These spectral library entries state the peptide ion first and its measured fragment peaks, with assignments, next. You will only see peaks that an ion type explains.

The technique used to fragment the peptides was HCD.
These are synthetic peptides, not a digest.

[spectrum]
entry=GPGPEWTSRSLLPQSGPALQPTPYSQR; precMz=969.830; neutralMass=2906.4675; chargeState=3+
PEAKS
[127.087] 270 a2
[136.076] 42 Y immonium
[141.102] 79 int(PA-CO)
[155.082] 205 b2
[158.093] 49 y1-NH3
[159.092] 64 W immonium
[169.097] 170 int(PA)
[171.113] 56 int(PT-CO)
[175.119] 241 y1
[181.097] 56 int(PT-H2O)
[194.092] 43 b3-H2O
[198.123] 109 int(PQ-CO)
[199.107] 82 int(PT)
[212.103] 50 b3
[216.098] 80 int(QS)
[226.118] 426 int(PQ)
[233.128] 120 int(PY-CO)
[242.113] 73 int(SGP)
[242.149] 42 int(LQ)
[261.123] 82 int(PY)
[268.138] 38 y4-H2O^2
[282.181] 78 int(PAL)
[284.124] 58 int(GPE)
[286.151] 60 y2-NH3
[295.140] 107 int(PQS-H2O)
[303.177] 52 y2
[309.156] 36 b4
[313.150] 209 int(PQS)
[325.666] 40 y5^2
[348.154] 71 int(PYS)
[370.171] 73 int(PQSG)
[373.183] 91 y3-NH3
[390.210] 97 y3
[420.187] 64 b5-H2O
[426.236] 63 int(LPQS)
[476.213] 60 int(PYSQ)
[479.740] 36 y8-H2O^2
[538.261] 46 int(PQSGPA)
[553.274] 71 y4
[633.299] 252 y5-NH3
[650.325] 397 y5
[751.374] 73 y6
[830.416] 100 y7-H2O
[831.406] 121 y7-NH3
[848.426] 999 y7
[958.475] 65 y8-H2O
[959.460] 163 y8-NH3
[976.482] 194 y8
[1055.494] 55 b10
[1089.570] 130 y9
[1140.579] 162 a11
[1160.601] 53 y10
[1168.577] 119 b11
[1235.649] 41 y22^2
[1253.662] 362 a12
[1257.657] 121 y11
[1281.659] 164 b12
[1314.680] 78 y12
[1401.712] 101 y13
[1626.826] 57 y15
Confidence in the match: very strong